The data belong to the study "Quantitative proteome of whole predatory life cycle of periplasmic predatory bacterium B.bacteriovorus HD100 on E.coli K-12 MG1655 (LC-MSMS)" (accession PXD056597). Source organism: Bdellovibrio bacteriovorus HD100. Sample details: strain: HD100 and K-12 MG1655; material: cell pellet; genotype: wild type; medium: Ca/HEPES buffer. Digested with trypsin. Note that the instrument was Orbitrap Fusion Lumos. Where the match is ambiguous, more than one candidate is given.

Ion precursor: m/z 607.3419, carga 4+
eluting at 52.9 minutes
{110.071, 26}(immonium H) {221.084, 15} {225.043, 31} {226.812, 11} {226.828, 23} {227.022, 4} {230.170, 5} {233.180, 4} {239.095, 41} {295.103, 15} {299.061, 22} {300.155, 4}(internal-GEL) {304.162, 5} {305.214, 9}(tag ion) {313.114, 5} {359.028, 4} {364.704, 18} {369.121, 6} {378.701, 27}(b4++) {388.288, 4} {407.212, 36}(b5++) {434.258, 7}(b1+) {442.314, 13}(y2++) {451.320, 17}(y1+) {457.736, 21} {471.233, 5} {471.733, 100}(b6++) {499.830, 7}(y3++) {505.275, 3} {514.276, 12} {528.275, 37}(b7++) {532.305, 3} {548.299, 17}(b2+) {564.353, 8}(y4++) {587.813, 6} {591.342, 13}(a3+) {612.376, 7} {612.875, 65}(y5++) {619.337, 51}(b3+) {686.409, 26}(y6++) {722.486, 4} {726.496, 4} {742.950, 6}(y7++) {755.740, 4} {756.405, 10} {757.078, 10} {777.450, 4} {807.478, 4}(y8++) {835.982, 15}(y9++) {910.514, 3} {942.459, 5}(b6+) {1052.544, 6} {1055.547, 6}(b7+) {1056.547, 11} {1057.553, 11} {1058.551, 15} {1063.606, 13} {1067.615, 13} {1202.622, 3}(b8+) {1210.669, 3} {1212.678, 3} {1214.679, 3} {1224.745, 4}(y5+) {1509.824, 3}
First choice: (tmtpro)-ENAHGELFPEDK(tmtpro)K(tmtpro) (0.99)
PTMs: a TMTpro tag on the N-terminus, a TMTpro tag on K12 and a TMTpro tag on K13 | Precursor mass error: -1.6 ppm | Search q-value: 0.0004 | Species: Bdellovibrio bacteriovorus